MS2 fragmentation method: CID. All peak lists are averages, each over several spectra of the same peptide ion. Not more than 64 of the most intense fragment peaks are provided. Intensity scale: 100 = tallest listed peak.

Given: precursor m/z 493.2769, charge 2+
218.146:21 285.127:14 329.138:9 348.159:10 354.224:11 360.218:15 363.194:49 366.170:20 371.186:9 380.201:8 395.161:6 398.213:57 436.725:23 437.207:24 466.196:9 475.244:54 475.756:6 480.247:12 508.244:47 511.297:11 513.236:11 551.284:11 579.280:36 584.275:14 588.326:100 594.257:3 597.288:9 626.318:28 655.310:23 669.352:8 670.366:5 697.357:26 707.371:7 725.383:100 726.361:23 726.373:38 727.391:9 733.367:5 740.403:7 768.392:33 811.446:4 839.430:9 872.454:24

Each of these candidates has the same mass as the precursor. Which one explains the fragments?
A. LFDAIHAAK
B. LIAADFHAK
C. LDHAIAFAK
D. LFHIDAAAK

Selected: D, LFHIDAAAK.

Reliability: confident, 99%
Interpreted peaks:
y7	725.383
y6	588.326
b3	398.213
y5	475.244
y7^2	363.194
b7	768.392
b5	626.318
b6	697.357
internal HIDA	437.207
y8	872.454
y8^2	436.725
y2	218.146
internal HID	366.170
y4	360.218
internal FH	285.127
internal FHID	513.236
b4	511.297
internal IDAA	371.186
internal DAAA	329.138
b8	839.430
b3-H2O	380.201
a6	669.352
a7	740.403
y7-H2O	707.371
a6 13C	670.366